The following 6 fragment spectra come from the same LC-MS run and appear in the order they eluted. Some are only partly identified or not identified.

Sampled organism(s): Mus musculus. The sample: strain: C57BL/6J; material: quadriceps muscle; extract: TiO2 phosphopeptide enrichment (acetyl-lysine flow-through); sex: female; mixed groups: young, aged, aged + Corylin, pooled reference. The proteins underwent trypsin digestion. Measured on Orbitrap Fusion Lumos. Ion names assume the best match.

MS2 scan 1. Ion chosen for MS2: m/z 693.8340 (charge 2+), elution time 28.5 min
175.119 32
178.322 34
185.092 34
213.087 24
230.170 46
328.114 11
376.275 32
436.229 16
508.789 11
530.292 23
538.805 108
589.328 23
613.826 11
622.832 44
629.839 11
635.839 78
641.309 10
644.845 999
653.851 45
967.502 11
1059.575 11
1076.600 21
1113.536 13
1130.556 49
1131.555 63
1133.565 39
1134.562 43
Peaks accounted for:
175.119	y1 +R
436.229	y3 +NF
1076.600	y7
538.805	y7²⁺
589.328	y8²⁺ +T
1059.575	y7-NH3
530.292	y7-NH3²⁺
213.087	b2-H3PO4
967.502	b7-H3PO4
644.845	p-H3PO4²⁺
230.170	whole tag
Interpretation: [+42.0106]-S[+79.9663]TPGK[+229.1629]ENFR
How sure: highly likely
Other possibilities: [+42.0106]-ST[+79.9663]PGK[+229.1629]ENFR, less likely
Positional isomers that this scan does not fully resolve.
PTMs: acetylation on the N-terminus, phosphorylation on S1 and a TMT 6/10/11-plex tag on K5 | Molecular formula: C54[13C]4H93N15[15N]O21P | Calculated mass: 1385.6543 Da | Precursor error: -0.6 ppm

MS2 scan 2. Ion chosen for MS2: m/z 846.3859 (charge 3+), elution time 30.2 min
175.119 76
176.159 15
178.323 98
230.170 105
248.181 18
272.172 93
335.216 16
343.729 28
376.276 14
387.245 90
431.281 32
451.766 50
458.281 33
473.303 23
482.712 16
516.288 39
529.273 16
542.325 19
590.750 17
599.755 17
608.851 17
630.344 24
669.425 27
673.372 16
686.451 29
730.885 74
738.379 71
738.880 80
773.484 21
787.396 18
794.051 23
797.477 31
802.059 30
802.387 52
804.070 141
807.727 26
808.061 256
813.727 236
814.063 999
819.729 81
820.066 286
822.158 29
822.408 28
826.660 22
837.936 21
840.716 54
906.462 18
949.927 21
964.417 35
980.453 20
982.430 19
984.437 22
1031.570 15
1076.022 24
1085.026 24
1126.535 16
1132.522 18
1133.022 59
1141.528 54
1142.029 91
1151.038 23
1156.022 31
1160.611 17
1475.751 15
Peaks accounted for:
175.119	y1 +R
686.451	y4 +PGK[+229.1629]
343.729	y4²⁺
773.484	y5 +S
387.245	y5²⁺
451.766	y6²⁺ +E
1031.570	y7 +E
516.288	y7²⁺
1160.611	y8 +E
630.344	y9²⁺ +V
1475.751	y11 +SE
738.379	y11²⁺
473.303	b2 +[+229.1629]-SR
669.425	y4-NH3
335.216	y4-NH3²⁺
542.325	b3-H3PO4
964.417	b7-H3PO4
482.712	b7-H3PO4²⁺
590.750	b9-H3PO4²⁺
1133.022	b17-H3PO4²⁺
813.727	p-H3PO4³⁺
840.716	p-NH3³⁺
230.170	whole tag
738.880	y11²⁺ 13C
Interpretation: [+229.1629]-SRS[+79.9663]TC[+45.9877]GDSEVEEESPGK[+229.1629]R
How sure: more likely than not
Other possibilities: [+229.1629]-SRST[+79.9663]C[+45.9877]GDSEVEEESPGK[+229.1629]R, less likely; [+229.1629]-S[+79.9663]RSTC[+45.9877]GDSEVEEESPGK[+229.1629]R, less likely
Positional isomers that this scan does not fully resolve.

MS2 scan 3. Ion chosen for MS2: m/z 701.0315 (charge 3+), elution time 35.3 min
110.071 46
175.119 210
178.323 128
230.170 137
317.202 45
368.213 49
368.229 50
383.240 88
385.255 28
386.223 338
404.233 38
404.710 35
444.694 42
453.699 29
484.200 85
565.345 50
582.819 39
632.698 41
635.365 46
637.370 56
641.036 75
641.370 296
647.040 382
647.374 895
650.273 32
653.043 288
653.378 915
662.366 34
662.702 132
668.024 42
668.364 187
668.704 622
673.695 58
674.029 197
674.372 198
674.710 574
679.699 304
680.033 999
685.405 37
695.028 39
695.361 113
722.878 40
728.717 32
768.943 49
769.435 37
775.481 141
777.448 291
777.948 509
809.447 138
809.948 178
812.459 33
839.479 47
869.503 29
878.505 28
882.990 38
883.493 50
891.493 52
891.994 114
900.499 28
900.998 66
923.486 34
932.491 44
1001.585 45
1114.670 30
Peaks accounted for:
175.119	y1 +R
385.255	y3 +PI
839.479	y7
809.447	y14²⁺
317.202	b1 +[+229.1629]-S
484.200	b2 +S[+79.9663]
453.699	b6²⁺
368.229	y3-NH3
565.345	y5-CH4SO
775.481	y7-CH4SO
777.448	y14-CH4SO²⁺
386.223	b2-H3PO4
650.273	b4-H2O
404.710	b6-H3PO4²⁺
444.694	b6-H2O²⁺
582.819	b9-H3PO4²⁺
679.699	p-CH4SO³⁺
695.028	p-H2O³⁺
695.361	p-NH3³⁺
110.071	imm. H
230.170	whole tag
777.948	y14-CH4SO²⁺ 13C
809.948	y14²⁺ 13C
Interpretation: [+229.1629]-SS[+79.9663]PSHTISRPIPM[+15.9949]PIR
How sure: highly likely
PTMs: a TMT 6/10/11-plex tag on the N-terminus, phosphorylation on S2 and oxidation on M13 | Molecular formula: C85[13C]4H151N25[15N]O28PS | Calculated mass: 2100.0754 Da | Precursor error: -1.3 ppm

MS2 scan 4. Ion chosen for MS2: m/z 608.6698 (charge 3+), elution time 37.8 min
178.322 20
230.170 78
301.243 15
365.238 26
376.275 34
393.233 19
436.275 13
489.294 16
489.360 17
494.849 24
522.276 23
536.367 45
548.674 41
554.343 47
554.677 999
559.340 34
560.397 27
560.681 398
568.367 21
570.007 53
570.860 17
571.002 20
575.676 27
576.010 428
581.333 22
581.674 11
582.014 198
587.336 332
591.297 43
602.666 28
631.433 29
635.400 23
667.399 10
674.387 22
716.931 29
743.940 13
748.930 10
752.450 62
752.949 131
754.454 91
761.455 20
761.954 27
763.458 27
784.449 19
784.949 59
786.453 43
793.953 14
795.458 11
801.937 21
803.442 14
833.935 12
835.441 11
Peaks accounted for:
376.275	y1 +K[+229.1629]
489.360	y2 +L
560.397	y3 +A
631.433	y4 +A
494.849	y5²⁺ +K[+229.1629]
568.367	y6²⁺ +M[+15.9949]
393.233	b1 +[+229.1629]-Y
522.276	b2 +E
536.367	y6-CH4SO²⁺
667.399	y8-H3PO4²⁺
591.297	b3-H3PO4
365.238	a1
576.010	p-H3PO4³⁺
587.336	p-CH4SO³⁺
602.666	p-H2O³⁺
230.170	whole tag
Interpretation: [+229.1629]-YES[+79.9663]M[+15.9949]K[+229.1629]AALK[+229.1629]
How sure: almost certain
PTMs: a TMT 6/10/11-plex tag on the N-terminus, phosphorylation on S3, oxidation on M4, a TMT 6/10/11-plex tag on K5 and a TMT 6/10/11-plex tag on K9 | Molecular formula: C70[13C]12H138N14[15N]3O24PS | Calculated mass: 1822.9873 Da | Precursor error: +0.2 ppm

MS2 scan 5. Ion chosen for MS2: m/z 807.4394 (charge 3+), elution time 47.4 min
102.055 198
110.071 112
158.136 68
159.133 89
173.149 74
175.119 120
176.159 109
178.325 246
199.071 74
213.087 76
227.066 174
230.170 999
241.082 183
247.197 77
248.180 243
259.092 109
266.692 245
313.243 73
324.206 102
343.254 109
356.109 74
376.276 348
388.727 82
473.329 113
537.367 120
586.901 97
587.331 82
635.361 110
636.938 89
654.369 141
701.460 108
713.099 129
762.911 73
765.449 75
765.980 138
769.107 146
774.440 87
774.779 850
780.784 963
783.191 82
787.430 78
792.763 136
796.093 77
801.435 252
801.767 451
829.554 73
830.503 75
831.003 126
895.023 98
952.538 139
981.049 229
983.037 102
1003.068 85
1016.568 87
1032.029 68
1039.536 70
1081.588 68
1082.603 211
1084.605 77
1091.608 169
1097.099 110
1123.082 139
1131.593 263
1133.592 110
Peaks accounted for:
376.276	y1 +K[+229.1629]
266.692	y2²⁺ +R
324.206	y3²⁺ +D
388.727	y4²⁺ +E
1039.536	y12²⁺
343.254	b1 +[+229.1629]-I
829.554	b3 +K[+229.1629]E
774.779	p-H3PO4³⁺
801.435	p-H2O³⁺
801.767	p-NH3³⁺
102.055	imm. E
230.170	whole tag
Interpretation: [+229.1629]-IK[+229.1629]ELTY[+79.9663]QTEEDRK[+229.1629]
How sure: highly likely
Other possibilities: [+229.1629]-IK[+229.1629]ELT[+79.9663]YQTEEDRK[+229.1629], less likely
Positional isomers that this scan does not fully resolve.
PTMs: a TMT 6/10/11-plex tag on the N-terminus, a TMT 6/10/11-plex tag on K2, phosphorylation on Y6 and a TMT 6/10/11-plex tag on K13 | Molecular formula: C95[13C]12H178N22[15N]3O35P | Calculated mass: 2419.2968 Da | Precursor error: -0.2 ppm

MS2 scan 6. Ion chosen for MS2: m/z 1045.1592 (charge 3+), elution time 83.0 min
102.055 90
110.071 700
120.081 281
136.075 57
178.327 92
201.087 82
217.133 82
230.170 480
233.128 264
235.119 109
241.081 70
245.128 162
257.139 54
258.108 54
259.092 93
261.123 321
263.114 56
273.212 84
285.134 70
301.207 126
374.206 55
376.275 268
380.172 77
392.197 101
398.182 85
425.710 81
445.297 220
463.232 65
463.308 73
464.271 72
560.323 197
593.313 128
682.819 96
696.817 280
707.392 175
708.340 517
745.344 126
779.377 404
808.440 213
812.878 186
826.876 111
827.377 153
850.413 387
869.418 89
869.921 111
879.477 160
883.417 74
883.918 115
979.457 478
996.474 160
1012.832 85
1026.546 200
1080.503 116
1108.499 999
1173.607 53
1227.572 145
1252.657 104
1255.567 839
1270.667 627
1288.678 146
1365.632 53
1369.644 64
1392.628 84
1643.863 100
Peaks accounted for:
376.275	y1 +K[+229.1629]
301.207	b1 +[+229.1629]-A
464.271	b2 +Y
593.313	b3 +E
708.340	b4 +D
779.377	b5 +A
850.413	b6 +A
979.457	b7 +E
1108.499	b8 +E
1255.567	b9 +F
1392.628	b10 +H
696.817	b10²⁺
745.344	b11²⁺ +P
826.876	b12²⁺ +Y
883.417	b13²⁺ +I
445.297	y2-H3PO4
560.323	y3-H3PO4
707.392	y4-H3PO4
808.440	y5-H3PO4
879.477	y6-H3PO4
1026.546	y7-H3PO4
1173.607	y8-H3PO4
1270.667	y9-H3PO4
1643.863	y12-H3PO4
996.474	b15-H2O²⁺
273.212	a1
1080.503	a8
1227.572	a9
201.087	int AE
217.133	int PF-CO
233.128	int PY-CO
235.119	int HP
241.081	int EE-H2O
245.128	int PF
257.139	int FH-CO
258.108	int DAA
259.092	int EE
261.123	int PY
285.134	int FH
374.206	int PYI
392.197	int PFF
398.182	int HPY
463.232	int PFFA
102.055	imm. E
110.071	imm. H
120.081	imm. F
136.075	imm. Y
230.170	whole tag
827.377	b12²⁺ 13C
883.918	b13²⁺ 13C
Interpretation: [+229.1629]-AYEDAAEEFHPYIPFFATFDS[+79.9663]K[+229.1629]
How sure: almost certain
PTMs: a TMT 6/10/11-plex tag on the N-terminus, phosphorylation on S21 and a TMT 6/10/11-plex tag on K22 | Molecular formula: C140[13C]8H204N27[15N]2O44P | Calculated mass: 3132.4564 Da | Precursor error: -0.2 ppm